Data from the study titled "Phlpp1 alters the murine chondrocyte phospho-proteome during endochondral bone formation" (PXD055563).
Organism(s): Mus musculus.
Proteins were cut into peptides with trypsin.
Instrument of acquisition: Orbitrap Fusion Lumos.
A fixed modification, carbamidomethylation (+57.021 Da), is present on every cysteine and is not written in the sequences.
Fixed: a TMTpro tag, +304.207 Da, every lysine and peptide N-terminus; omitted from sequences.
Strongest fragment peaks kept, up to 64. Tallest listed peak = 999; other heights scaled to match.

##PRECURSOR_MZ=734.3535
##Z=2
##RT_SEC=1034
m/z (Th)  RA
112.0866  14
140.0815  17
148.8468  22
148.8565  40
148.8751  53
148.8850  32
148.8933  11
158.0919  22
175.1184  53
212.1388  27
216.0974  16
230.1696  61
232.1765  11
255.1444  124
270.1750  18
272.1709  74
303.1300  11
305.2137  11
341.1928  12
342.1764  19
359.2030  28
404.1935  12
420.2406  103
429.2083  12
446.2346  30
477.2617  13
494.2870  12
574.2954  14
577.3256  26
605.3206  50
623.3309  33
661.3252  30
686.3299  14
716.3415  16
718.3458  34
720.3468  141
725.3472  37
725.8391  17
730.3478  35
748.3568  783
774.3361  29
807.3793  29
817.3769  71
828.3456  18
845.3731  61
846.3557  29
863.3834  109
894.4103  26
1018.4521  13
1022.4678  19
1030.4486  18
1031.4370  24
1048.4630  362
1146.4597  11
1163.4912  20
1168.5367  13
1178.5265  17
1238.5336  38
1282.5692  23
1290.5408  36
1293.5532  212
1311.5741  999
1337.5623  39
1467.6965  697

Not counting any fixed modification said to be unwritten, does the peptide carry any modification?
The answer is yes: deamidation on N4.

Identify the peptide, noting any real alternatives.
DGQN(+0.98)SSQSSPR
Confidence in the match: 99%

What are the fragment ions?
m/z 175.1184: y1
m/z 272.1709: y2
m/z 359.2030: y3
m/z 446.2346: y4
m/z 574.2954: y5
m/z 661.3252: y6
m/z 748.3568: y7
m/z 863.3834: y8
m/z 1048.4630: y10
m/z 420.2406: b1
m/z 477.2617: b2
m/z 605.3206: b3
m/z 720.3468: b4
m/z 807.3793: b5
m/z 894.4103: b6
m/z 1022.4678: b7
m/z 158.0919: y1-NH3
m/z 255.1444: y2-NH3
m/z 341.1928: y3-H2O
m/z 342.1764: y3-NH3
m/z 429.2083: y4-NH3
m/z 730.3478: y7-H2O
m/z 845.3731: y8-H2O
m/z 846.3557: y8-NH3
m/z 1030.4486: y10-H2O
m/z 1031.4370: y10-NH3
m/z 1178.5265: b9-H2O
m/z 577.3256: a3
m/z 725.3472: prec-H2O 2+
m/z 725.8391: prec-NH3 2+
m/z 1467.6965: prec
m/z 216.0974: int(SQ)
m/z 303.1300: int(SSQ)
m/z 112.0866: imm(R-NH3)
m/z 305.2137: intact tag

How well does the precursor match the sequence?
The theoretical m/z is 734.3534, which gives an error of +0.2 ppm.

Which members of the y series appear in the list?
y1, y2, y3, y4, y5, y6, y7, y8 and y10.